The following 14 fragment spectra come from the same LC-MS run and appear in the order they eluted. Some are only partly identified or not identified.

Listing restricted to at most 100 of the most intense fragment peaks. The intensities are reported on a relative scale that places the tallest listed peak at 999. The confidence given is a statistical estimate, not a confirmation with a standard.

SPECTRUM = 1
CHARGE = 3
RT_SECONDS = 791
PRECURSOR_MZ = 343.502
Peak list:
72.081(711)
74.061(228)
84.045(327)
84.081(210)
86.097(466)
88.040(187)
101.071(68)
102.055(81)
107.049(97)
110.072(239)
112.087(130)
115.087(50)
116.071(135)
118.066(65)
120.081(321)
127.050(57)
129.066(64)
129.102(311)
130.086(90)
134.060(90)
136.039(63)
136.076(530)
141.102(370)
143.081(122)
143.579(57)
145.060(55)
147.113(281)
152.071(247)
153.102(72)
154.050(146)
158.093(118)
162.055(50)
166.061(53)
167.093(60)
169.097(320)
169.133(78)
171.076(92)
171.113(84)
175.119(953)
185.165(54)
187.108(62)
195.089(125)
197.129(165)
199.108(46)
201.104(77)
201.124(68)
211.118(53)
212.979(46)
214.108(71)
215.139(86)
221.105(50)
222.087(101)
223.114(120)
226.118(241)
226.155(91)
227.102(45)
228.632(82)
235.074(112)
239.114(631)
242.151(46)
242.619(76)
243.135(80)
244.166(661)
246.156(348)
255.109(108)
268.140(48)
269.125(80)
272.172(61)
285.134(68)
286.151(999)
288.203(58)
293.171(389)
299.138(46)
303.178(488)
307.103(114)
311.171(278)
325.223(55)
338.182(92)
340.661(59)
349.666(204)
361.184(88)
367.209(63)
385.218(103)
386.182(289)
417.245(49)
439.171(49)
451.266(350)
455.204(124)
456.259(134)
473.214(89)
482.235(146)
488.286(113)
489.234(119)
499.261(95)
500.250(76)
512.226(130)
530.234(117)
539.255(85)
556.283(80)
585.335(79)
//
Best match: THFSGD(-h2o)VQR, probability 0.90
Chemical formula: C44H65N15O14; Matched intensity: 40%; Order taken from the database: T1-H2, D6-V7
Annotated peaks:
72.08	imm(V)
74.06	a_1
84.05	imm(Q-NH3)
101.07	imm(Q)
110.07	imm(H)
112.09	imm(R-NH3)
120.08	imm(F)
143.58	y_2-NH3 2+
158.09	y_1-NH3
175.12	y_1
211.12	a_2
221.11	b_2-H2O
239.11	b_2
286.15	y_2-NH3
303.18	y_2
385.22	y_3-NH3
386.18	b_3
455.20	b_4-H2O
473.21	b_4
482.24	y_4-NH3
499.26	y_4
512.23	b_5-H2O
530.23	b_5
539.26	y_5-NH3
556.28	y_5

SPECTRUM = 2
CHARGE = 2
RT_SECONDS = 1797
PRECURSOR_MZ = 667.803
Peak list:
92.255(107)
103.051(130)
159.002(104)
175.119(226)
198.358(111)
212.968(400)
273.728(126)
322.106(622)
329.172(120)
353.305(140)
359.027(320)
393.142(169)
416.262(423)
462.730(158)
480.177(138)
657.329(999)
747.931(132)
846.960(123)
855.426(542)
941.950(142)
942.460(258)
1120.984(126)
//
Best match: C(triox)LGASPTPGEAQR, probability 0.40
Annotated peaks:
175.12	y_1
322.11	b_3
329.17	y_6 2+
393.14	b_4
462.73	y_9-H2O 2+
480.18	b_5
657.33	y_6
855.43	y_8
942.46	y_9

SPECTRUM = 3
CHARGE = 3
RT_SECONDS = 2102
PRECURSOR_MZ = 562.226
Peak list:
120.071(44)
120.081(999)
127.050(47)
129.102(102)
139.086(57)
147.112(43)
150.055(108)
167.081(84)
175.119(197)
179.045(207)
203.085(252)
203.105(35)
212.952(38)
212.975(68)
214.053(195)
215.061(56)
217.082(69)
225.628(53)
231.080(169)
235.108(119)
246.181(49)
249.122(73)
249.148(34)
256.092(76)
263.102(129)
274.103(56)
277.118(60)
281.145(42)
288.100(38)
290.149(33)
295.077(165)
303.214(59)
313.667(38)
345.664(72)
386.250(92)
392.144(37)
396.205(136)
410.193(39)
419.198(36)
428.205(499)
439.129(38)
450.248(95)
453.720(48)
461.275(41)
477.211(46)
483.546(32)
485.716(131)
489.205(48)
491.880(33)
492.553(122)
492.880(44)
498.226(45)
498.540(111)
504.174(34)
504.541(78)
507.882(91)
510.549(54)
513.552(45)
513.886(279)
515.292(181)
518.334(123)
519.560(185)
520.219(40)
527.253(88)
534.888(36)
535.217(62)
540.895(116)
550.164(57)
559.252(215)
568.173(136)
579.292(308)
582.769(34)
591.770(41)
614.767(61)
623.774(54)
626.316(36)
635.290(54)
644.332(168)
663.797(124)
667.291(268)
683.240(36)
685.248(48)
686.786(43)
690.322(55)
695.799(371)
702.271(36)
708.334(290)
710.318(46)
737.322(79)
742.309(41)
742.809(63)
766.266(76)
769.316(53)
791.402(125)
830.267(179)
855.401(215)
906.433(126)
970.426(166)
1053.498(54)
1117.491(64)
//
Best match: M(diox)MGSEFDFEEM(ox)KR, probability 0.60; or MM(diox)GSEFDFEEM(ox)KR, probability 0.25
The doubt is over which residue is modified.
Annotated peaks (best match):
120.08	imm(F)
175.12	y_1
217.08	SE internal
225.63	y_3 2+
235.11	FD-CO internal
249.12	EF-CO internal
256.09	GSE-H2O internal
263.10	FD internal
274.10	GSE internal
277.12	EF internal
281.15	y_4-H2O 2+
290.15	y_4 2+
295.08	b_2
303.21	y_2
345.66	y_5-H2O 2+
386.25	y_3-CH4SO
392.14	EFD internal
396.21	y_6-CH4SO 2+
419.20	y_6-H2O 2+
428.21	y_6 2+
439.13	b_4
450.25	y_3
453.72	y_7-CH4SO 2+
485.72	y_7 2+
507.88	y_12 3+
515.29	y_4-CH4SO
527.25	y_8-CH4SO 2+
540.90	parent-CH4SO 3+
550.16	b_5-H2O
559.25	y_8 2+
568.17	b_5
579.29	y_4
591.77	y_9-CH4SO 2+
614.77	y_9-H2O 2+
623.77	y_9 2+
635.29	y_10-CH4SO 2+
644.33	y_5-CH4SO
663.80	y_11-CH4SO 2+
667.29	y_10 2+
690.32	y_5-H2O
695.80	y_11 2+
708.33	y_5
791.40	y_6-CH4SO
830.27	b_7
855.40	y_6
906.43	y_7-CH4SO
970.43	y_7
1053.50	y_8-CH4SO
1117.49	y_8

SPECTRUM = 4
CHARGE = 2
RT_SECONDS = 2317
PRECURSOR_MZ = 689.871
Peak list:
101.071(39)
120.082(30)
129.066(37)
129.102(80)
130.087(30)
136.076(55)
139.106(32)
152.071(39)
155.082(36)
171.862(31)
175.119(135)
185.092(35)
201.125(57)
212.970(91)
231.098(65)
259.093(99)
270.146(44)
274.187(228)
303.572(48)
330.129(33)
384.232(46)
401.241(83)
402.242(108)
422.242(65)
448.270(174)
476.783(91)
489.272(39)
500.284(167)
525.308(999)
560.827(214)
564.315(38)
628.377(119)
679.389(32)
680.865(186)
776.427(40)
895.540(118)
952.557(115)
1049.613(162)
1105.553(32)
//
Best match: EEAPGPGIKPEVR, probability 0.99
Chemical formula: C60H99N17O20; Matched intensity: 75%; Order taken from the database: P6-I8, P10-E11
Annotated peaks:
155.08	PG internal
175.12	y_1
231.10	a_2
259.09	b_2
274.19	y_2
330.13	b_3
422.24	PGPGI internal
448.27	y_8 2+
476.78	y_9 2+
500.28	y_4
525.31	y_10 2+
560.83	y_11 2+
628.38	y_5
680.87	parent-H2O 2+
895.54	y_8
952.56	y_9
1049.61	y_10
1105.55	b_11

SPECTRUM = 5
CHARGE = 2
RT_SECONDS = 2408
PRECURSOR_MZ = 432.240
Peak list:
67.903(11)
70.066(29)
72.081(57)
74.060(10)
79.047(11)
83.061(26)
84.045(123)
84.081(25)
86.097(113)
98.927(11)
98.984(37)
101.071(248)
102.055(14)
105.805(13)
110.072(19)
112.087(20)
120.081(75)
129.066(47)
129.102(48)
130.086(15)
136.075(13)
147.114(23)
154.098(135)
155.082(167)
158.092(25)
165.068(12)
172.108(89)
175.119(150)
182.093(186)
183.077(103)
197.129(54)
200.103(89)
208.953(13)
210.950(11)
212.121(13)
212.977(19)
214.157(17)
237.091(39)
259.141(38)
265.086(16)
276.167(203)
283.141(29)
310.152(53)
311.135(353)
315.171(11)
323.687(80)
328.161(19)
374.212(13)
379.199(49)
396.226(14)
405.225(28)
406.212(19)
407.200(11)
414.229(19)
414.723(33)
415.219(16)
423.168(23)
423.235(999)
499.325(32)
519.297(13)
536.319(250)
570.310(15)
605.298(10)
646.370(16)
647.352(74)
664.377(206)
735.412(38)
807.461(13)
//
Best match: QAQLFTR, probability 0.99
Chemical formula: C38H62N12O11; Matched intensity: 75%; Order taken from the database: none
Annotated peaks:
74.06	imm(T)
84.05	imm(Q-NH3)
86.10	imm(L/I)
101.07	a_1
112.09	imm(R-NH3)
120.08	imm(F)
158.09	y_1-NH3
172.11	a_2
175.12	y_1
182.09	b_2-H2O
183.08	b_2-NH3
200.10	b_2
259.14	y_2-NH3
276.17	y_2
310.15	b_3-H2O
311.14	b_3-NH3
323.69	y_5-H2O 2+
328.16	b_3
405.23	y_3-H2O
406.21	y_3-NH3
423.24	y_3
519.30	y_4-NH3
536.32	y_4
646.37	y_5-H2O
647.35	y_5-NH3
664.38	y_5
735.41	y_6

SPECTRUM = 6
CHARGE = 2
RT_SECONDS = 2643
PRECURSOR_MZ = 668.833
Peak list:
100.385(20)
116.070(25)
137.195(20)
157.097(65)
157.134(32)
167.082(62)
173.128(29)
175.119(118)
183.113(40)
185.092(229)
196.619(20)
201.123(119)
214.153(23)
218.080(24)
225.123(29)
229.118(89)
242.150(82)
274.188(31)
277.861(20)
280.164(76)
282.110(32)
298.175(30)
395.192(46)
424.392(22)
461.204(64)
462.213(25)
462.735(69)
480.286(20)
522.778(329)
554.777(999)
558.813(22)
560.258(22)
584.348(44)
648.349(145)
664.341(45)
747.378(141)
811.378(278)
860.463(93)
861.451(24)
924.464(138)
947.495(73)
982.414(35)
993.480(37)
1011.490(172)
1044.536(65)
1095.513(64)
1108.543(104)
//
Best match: IDPSIM(diox)GGM(ox)IVR, probability 0.90
Chemical formula: C55H97N15O19S2; Matched intensity: 81%; Order taken from the database: I1-D2, G7-I10
Annotated peaks:
157.10	PS-CO internal
167.08	PS-H2O internal
175.12	y_1
185.09	PS internal
201.12	a_2
229.12	b_2
274.19	y_2
298.18	a_3
395.19	b_4-H2O
461.20	PSIM(diox) internal
462.74	y_8 2+
522.78	y_10-CH4SO 2+
554.78	y_10 2+
584.35	y_6-CH4SO
648.35	y_6
747.38	y_7-CH4SO
811.38	y_7
860.46	y_8-CH4SO
924.46	y_8
947.50	y_9-CH4SO
993.48	y_9-H2O
1011.49	y_9
1108.54	y_10

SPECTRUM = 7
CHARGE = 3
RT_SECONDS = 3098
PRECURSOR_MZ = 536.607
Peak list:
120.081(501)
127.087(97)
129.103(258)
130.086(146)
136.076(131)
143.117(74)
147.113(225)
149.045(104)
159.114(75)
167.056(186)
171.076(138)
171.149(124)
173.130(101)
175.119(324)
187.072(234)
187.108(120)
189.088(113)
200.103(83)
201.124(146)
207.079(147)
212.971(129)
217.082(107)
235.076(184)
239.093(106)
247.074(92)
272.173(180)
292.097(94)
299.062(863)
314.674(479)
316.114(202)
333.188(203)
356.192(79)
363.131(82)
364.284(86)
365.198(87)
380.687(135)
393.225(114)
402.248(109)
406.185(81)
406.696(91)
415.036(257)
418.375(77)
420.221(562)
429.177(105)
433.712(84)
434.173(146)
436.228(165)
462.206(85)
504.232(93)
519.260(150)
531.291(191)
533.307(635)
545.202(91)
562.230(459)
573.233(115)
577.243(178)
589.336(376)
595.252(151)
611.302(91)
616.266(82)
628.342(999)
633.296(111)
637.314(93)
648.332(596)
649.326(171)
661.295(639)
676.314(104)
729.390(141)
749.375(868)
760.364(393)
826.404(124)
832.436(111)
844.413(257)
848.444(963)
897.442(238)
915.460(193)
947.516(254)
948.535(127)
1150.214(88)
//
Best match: AM(diox)GAAQVVVTDLSASR, probability 0.85
Chemical formula: C65H114N20O25S; Matched intensity: 39%; Order taken from the database: A1-M2, A14-S15
Annotated peaks:
175.12	y_1
200.10	GAA internal
207.08	a_2
235.08	b_2
292.10	b_3
333.19	y_3
363.13	b_4
420.22	y_4
434.17	b_5
533.31	y_5
545.20	b_6-NH3
562.23	b_6
648.33	y_6
661.30	b_7
749.38	y_7
760.36	b_8
848.44	y_8
947.52	y_9

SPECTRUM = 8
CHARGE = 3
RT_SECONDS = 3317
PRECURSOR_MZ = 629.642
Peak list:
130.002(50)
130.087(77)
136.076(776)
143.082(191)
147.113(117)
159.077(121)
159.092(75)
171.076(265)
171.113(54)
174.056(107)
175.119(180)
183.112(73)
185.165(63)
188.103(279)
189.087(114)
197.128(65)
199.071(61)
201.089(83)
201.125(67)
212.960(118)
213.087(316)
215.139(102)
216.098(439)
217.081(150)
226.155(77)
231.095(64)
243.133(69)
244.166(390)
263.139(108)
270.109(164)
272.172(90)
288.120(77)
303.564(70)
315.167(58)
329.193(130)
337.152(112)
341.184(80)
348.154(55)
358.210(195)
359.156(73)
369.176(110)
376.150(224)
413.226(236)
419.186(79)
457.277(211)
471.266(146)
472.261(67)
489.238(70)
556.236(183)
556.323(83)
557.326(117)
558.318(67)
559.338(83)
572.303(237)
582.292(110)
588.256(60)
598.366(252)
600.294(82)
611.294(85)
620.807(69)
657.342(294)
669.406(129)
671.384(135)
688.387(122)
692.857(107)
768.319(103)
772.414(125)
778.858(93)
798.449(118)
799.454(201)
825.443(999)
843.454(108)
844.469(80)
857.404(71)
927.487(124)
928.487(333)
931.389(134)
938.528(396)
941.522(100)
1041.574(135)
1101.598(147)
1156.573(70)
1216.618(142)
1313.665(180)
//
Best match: unknown

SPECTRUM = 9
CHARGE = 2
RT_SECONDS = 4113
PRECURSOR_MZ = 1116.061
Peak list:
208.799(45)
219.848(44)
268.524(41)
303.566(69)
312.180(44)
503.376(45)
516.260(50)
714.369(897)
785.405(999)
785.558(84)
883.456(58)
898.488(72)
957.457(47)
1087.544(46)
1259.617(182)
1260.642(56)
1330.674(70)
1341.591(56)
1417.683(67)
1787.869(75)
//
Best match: TTIQGAEISAPIC(triox)IAPTGFHR, probability 0.40
Annotated peaks:
312.18	y_2
516.26	y_4
714.37	y_6
785.41	y_7
883.46	b_9-H2O
898.49	y_8
1259.62	y_11
1330.67	y_12
1417.68	y_13
1787.87	y_17

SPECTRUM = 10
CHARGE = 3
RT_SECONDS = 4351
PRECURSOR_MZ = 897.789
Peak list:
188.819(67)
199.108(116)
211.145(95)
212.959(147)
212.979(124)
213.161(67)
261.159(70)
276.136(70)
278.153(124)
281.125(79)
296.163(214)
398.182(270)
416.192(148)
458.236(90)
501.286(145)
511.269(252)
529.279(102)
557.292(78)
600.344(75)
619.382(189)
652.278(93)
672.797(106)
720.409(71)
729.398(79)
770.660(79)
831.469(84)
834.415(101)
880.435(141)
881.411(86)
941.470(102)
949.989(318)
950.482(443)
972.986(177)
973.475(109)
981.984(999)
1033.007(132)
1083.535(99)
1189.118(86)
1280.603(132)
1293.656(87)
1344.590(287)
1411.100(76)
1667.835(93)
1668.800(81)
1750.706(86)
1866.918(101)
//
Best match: AGWTIVTPPTPIIPDDHPLW(ox)M(ox)SSK, probability 0.35
Annotated peaks:
199.11	TP internal
211.15	PI internal
213.16	IV internal
278.15	TPP-H2O internal
296.16	TPP internal
398.18	b_4-H2O
416.19	b_4
501.29	a_5
511.27	b_5-H2O
529.28	b_5
619.38	PPTPII internal
652.28	y_5-H2O
672.80	y_11 2+
729.40	b_7
834.42	y_14 2+
880.44	y_7
949.99	y_17-CH4SO 2+
972.99	y_17-H2O 2+
973.48	y_17-NH3 2+
981.98	y_17 2+
1189.12	y_21 2+
1280.60	y_11-CH4SO
1344.59	y_11
1667.84	y_14

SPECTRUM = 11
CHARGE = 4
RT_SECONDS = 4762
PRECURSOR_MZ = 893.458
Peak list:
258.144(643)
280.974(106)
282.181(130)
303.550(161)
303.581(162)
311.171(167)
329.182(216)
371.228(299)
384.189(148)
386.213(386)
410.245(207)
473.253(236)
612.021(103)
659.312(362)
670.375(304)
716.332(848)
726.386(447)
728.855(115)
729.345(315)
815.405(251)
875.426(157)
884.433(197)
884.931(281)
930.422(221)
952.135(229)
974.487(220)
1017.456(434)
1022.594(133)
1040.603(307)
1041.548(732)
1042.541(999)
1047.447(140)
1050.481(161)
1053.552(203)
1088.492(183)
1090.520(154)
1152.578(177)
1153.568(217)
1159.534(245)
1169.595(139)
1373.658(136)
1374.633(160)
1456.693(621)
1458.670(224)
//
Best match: SAVLPSTLTGIPTNAVSVVSSVDSAQASDVGGESPGGR via the M+1 peak, probability 0.85
Chemical formula: C149H249N43O58; Matched intensity: 38%; Order taken from the database: S1-V3, P5-I11, P12-D23, S24-Q26, G32-E33, P35-R38
Annotated peaks:
258.14	b_3
371.23	b_4
384.19	PTNA internal
386.21	y_4
473.25	y_5
659.31	y_7
716.33	y_8
815.41	y_9
930.42	y_10
1017.46	y_11
1022.59	b_11-H2O
1040.60	b_11
1088.49	y_12
1374.63	y_15

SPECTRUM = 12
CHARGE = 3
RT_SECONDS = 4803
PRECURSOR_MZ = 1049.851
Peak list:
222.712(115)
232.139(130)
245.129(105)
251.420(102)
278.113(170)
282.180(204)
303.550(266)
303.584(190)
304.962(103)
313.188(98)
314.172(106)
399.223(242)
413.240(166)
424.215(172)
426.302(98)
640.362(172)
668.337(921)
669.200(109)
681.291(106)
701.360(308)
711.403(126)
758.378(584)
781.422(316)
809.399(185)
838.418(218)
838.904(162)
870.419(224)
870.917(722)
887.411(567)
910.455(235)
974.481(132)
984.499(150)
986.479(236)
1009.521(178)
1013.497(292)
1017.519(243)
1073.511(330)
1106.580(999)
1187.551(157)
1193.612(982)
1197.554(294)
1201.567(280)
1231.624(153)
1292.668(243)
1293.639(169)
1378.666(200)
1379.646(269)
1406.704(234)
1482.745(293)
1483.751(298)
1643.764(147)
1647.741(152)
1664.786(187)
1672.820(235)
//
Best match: VVAELQAGM(ox)C(pam)FINNYNVSPVELPFGGYK via the M+1 peak, probability 0.85
Chemical formula: C143H216N34O42S2; Matched intensity: 36%; Order taken from the database: V1-E4, L5-Q6, G8-Y15, P23-F24, G25-K28
Annotated peaks:
278.11	GGY internal
313.19	LQA internal
399.22	b_4
424.22	y_4
640.36	b_6
668.34	y_6
711.40	b_7
781.42	y_7
910.46	y_8
1009.52	y_9
1106.58	y_10
1193.61	y_11
1292.67	y_12
1406.70	y_13

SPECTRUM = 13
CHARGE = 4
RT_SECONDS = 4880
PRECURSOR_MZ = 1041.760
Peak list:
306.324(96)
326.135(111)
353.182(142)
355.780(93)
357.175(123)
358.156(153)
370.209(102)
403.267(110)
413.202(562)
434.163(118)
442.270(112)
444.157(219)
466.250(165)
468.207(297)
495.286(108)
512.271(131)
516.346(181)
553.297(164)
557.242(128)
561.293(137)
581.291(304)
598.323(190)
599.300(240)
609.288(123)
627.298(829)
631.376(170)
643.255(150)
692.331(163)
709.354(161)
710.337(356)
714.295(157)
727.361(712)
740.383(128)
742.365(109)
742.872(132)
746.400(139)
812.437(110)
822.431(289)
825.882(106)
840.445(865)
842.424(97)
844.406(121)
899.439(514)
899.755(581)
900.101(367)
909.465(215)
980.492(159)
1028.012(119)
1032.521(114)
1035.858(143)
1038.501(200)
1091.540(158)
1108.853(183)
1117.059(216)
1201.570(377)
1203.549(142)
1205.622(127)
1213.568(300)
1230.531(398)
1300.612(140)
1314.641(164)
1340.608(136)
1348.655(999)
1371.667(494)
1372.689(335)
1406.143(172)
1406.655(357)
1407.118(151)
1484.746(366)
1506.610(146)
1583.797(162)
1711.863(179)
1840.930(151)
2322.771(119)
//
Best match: QIQDLEIPSVEVDPC(pam)GDAQAAAEGAVLGLYEYDDLKQK via the M+2 peak, probability 0.95; or QIQDLEIPSVEVDPC(pam)GDAQ(deam)AAAEGAVLGLYEYDDLKQK via the M+1 peak, probability 0.05
The 1 Da shift has two readings: isotope or deamidation.
Chemical formula: C181H285N45O65S; Matched intensity: 60%; Order taken from the database: Q1-Q3, D4-L5, P8-V12, P14-A18, Q19-A22, G24-V26, K36-K38
Annotated peaks (best match):
353.18	b_3-NH3
357.18	IQD internal
370.21	b_3
403.27	y_3
413.20	PSVE internal
444.16	DPC(pam)G internal
468.21	b_4-NH3
512.27	PSVEV internal
516.35	y_4
581.29	b_5-NH3
598.32	b_5
627.30	PSVEVD internal
631.38	y_5
709.35	b_6-H2O
710.34	b_6-NH3
727.36	b_6
742.87	y_12 2+
746.40	y_6
822.43	b_7-H2O
840.45	b_7
899.44	y_25 3+
909.47	y_7
1038.50	y_8
1091.54	y_20 2+
1201.57	y_9
1314.64	y_10
1348.66	y_25 2+
1371.67	y_11
1406.14	y_26 2+
1406.66	y_26 2+ isotope
1484.75	y_12
1711.86	y_15
1840.93	y_16

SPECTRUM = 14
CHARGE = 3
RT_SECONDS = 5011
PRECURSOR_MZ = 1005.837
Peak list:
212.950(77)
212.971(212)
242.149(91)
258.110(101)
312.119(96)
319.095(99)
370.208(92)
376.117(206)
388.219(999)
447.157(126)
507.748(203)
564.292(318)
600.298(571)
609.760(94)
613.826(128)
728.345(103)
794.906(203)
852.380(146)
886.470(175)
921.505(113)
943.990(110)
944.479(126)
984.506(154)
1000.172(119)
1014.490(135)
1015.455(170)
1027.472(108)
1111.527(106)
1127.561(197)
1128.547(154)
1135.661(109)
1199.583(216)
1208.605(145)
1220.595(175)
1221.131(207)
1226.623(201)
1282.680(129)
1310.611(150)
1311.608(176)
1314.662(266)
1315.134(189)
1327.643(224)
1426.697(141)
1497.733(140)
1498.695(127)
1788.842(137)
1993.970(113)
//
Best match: (carb)-M(ox)EGAKPTLQLVYQAVQALYHDPDPSGK, probability 0.35
Annotated peaks:
242.15	LQ internal
258.11	EGA internal
370.21	y_4-H2O
388.22	y_4
600.30	y_6
852.38	y_8
944.48	b_17 2+
984.51	parent-CH4SO 3+
1000.17	parent-NH3 3+
1015.46	y_9
1111.53	b_10-NH3
1128.55	y_10
1199.58	y_11
1208.61	b_21 2+
1310.61	y_12-NH3
1311.61	y_12-NH3 isotope
1314.66	b_23 2+
1327.64	y_12
1426.70	y_13
1497.73	y_14
1788.84	y_16

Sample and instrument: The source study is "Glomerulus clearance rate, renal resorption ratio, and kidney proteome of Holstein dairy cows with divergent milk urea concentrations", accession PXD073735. The specimen is from Bos taurus. Sample details: strain: German Holstein; material: kidney cortex and medulla; medium: total mixed ration, 15% crude protein. Digest: trypsin. MS/MS acquired on Q Exactive HF.